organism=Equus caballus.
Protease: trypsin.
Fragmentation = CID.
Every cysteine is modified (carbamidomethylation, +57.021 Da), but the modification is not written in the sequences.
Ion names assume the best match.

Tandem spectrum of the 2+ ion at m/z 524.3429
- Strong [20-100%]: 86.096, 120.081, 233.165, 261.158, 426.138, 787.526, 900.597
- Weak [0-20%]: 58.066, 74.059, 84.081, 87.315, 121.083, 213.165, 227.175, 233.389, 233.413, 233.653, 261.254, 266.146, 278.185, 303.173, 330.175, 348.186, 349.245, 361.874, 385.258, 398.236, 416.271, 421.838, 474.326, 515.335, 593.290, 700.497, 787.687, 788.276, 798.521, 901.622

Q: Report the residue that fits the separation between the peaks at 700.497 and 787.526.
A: The gap comes to 87.029. The residue that fits is serine (S), residue mass 87.032.

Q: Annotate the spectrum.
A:
  474.33 y4
  700.50 y6
  787.53 y7
  900.60 y8
  261.16 b2
  348.19 b3
  385.26 y7-H2O²⁺
  330.18 b3-H2O
  233.17 a2
  515.34 parent-H2O²⁺
  227.18 internal IL
  74.06 immonium T
  84.08 immonium K-NH3
  86.10 immonium L/I
  120.08 immonium F
  121.08 immonium F M+1

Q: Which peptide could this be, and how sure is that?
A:
* FLSILLTLK, 95%

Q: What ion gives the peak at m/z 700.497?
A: What appears at m/z 700.497 is y6, namely the last 6 residues (ILLTLK), charge 1+.

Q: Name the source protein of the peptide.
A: long-chain-fatty-acid--CoA ligase (ACSBG2, A0A3Q2H0M2), residues 540 to 548.